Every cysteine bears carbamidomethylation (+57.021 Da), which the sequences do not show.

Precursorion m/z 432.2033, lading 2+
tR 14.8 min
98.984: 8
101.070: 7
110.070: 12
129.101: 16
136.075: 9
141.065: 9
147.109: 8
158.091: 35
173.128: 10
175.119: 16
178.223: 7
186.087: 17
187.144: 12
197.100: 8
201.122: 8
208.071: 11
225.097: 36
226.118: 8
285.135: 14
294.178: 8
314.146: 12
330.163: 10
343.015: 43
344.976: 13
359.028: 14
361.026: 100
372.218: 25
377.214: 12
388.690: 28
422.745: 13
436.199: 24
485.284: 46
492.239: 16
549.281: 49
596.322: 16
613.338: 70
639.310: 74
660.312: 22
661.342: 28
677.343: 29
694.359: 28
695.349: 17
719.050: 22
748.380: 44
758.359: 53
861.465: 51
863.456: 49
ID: SHFDTTR, probability 0.98
PTMs: none; Elemental formula: C36H54N12O13; Monoisotopic mass: 862.3933 Da; Error: -1.5 ppm; Cleavages seen: 5 of 6
Assigned peaks: H immonium 110.070, y1-NH3 158.091, y1 175.119, a2 197.100, b2 225.097, y3 377.214, y6++ 388.690, y4 492.239, y5 639.310, y6-H2O 758.359

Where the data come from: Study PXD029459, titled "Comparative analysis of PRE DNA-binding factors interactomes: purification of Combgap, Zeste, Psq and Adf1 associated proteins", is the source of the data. In terms of species, the sample is from Drosophila melanogaster. Affinity purification coupled to mass spectrometry was used to identify proteins associated with four Polycomb Response Element DNA-binding factors (Combgap, Psq, Zeste and Adf1) in Drosophila. Nuclear extracts from S2 cells were immunoprecipitated with polyclonal antibodies against each factor or with non-immune rabbit IgG as a control, each in triplicate. Sample conditions: strain: S2 cells; material: nuclear extract; extract: immunoprecipitation eluate. Digest: trypsin. Acquired on Orbitrap Fusion Lumos.